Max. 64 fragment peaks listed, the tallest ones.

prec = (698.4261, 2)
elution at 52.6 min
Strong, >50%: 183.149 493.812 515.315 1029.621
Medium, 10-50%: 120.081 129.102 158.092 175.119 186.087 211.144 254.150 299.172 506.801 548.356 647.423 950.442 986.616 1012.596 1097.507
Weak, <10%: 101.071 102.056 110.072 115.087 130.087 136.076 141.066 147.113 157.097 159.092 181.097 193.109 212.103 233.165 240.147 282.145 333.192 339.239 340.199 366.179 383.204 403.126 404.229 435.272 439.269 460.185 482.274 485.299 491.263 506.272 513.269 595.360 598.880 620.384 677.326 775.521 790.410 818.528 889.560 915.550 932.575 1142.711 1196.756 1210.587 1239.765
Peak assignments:
175.119: y1
435.272: y3
548.356: y4
647.423: y5
818.528: y6
932.575: y7
1029.621: y8
515.315: y8^2
1142.711: y9
1239.765: y10
620.384: y10^2
157.097: b2
254.150: b3
158.092: y1-17
915.550: y7-17
1012.596: y8-17
506.801: y8-17^2
129.102: a2
183.149: int PI-28
211.144: int PI
212.103: int PN
383.204: int PNK(carb)
482.274: int PNK(carb)V
595.360: int PNK(carb)VI
120.081: imm. F
Candidate peptides:
1. GVPIPNK(carb)VIFIR, probability 0.90
Modifications: carbamylation on K7; Molecular formula: C66H110N18O15; Error: -1.5 ppm; Share of listed intensity explained: 63%; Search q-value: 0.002; Taxon: Homo sapiens; Observed mass: 1394.838 Da; Residues the ladder does not order: G1-V2, F10-I11

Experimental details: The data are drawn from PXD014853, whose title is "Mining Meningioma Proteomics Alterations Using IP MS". Sampled organism(s): Homo sapiens. The sample: material: brain tumor tissue lysate; treatment: immunoprecipitation with anti-ANXA2 antibody; extract: ANXA2 immunoprecipitate, SDS-PAGE separated. Digestion: trypsin. Fragmentation was carried out by HCD, with Q Exactive as the instrument.